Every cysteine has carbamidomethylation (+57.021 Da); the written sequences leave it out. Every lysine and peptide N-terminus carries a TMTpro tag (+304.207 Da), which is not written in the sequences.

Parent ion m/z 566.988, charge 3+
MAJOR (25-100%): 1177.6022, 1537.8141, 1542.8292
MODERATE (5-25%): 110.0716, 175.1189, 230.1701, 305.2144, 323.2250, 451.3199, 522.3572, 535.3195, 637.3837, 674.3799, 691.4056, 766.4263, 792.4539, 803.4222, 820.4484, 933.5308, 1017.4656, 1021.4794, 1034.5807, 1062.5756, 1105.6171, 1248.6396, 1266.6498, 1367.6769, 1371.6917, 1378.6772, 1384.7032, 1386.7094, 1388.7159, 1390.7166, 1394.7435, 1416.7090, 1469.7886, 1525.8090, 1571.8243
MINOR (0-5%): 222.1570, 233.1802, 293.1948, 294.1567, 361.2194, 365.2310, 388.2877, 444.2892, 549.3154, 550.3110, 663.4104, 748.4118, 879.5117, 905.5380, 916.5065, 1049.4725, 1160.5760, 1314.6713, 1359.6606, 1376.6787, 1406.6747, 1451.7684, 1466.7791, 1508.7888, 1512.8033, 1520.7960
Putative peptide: RTEELEDAK
Est. probability: 99%
Modifications: only the fixed ones
Chemical formula: C60[13C]14H125N15[15N]4O25
Calculated mass: 1697.9445 Da
Taxon: Python bivittatus
Ions assigned: 305.2144 (cleaved tag), 451.3199 (y1), 522.3572 (y2), 637.3837 (y3), 663.4104 (a3), 674.3799 (b3-17), 691.4056 (b3), 748.4118 (y4-18), 766.4263 (y4), 792.4539 (a4), 803.4222 (b4-17), 820.4484 (b4), 879.5117 (y5), 905.5380 (a5), 916.5065 (b5-17), 933.5308 (b5), 1034.5807 (a6), 1062.5756 (b6), 1160.5760 (b7-17), 1177.6022 (b7), 1248.6396 (b8)

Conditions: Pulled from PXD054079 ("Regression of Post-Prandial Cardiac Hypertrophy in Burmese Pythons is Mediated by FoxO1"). Species sampled: Python bivittatus. Sample conditions: material: heart ventricle tissue; mixed: pooled feeding timepoints (TMT multiplex). Proteins were digested with trypsin. The mass spectrometer used for acquisition was Q Exactive HF-X. Fragment m/z values are singly charged equivalents where a charge could be assigned, and as recorded otherwise.